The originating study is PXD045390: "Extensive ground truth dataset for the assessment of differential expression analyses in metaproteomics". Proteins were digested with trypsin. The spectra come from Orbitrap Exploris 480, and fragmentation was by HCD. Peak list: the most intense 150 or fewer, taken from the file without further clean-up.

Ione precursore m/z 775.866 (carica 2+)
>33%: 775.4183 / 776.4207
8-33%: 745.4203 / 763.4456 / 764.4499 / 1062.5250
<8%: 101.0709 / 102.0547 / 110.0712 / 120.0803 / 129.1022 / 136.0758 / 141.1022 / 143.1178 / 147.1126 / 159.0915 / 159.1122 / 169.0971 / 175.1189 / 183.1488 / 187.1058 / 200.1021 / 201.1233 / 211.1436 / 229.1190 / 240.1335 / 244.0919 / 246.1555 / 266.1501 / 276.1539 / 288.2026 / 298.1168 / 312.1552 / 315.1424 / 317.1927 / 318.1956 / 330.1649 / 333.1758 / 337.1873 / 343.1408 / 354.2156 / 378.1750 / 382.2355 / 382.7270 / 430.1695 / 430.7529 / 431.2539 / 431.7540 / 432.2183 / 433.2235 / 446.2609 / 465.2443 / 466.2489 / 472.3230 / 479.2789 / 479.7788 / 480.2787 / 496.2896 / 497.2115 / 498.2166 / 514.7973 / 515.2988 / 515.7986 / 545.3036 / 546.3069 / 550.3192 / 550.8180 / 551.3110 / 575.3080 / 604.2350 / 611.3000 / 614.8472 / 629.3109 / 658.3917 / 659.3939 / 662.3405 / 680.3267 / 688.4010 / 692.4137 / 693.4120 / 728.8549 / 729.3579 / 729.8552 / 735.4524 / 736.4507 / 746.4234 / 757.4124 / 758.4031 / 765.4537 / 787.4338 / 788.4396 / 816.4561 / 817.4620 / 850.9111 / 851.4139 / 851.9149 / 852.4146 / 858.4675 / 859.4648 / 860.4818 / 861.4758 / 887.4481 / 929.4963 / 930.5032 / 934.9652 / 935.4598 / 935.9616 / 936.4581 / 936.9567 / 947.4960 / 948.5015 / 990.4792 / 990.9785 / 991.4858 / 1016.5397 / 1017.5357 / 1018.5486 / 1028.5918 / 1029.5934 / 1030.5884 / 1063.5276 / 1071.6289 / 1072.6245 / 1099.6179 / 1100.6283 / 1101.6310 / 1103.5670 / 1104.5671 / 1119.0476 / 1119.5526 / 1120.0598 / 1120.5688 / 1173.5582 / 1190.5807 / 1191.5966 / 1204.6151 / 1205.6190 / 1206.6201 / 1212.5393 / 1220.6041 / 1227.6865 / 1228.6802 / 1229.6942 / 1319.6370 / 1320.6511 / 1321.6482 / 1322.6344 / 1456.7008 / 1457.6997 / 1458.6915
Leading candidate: SSWQDMAGSEALIR, 0.99
Modified residues: none; Explained intensity: 16%; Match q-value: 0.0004; Measured neutral mass: 1549.717 Da
Peak labels: 101.0709 is imm(Q); 102.0547 is imm(E); 159.0915 is imm(W); 175.1189 is y1; 288.2026 is y2; 343.1408 is b3-H2O; 430.1695 is internal-WQD; 465.2443 is y9-H2O++; 472.3230 is y4; 604.2350 is b5; 680.3267 is y12-NH3++; 688.4010 is y6; 745.4203 is y7; 746.4234 is y7 isotope; 816.4561 is y8; 817.4620 is y8 isotope; 947.4960 is y9; 948.5015 is y9 isotope; 1062.5250 is y10; 1063.5276 is y10 isotope; 1173.5582 is y11-NH3; 1190.5807 is y11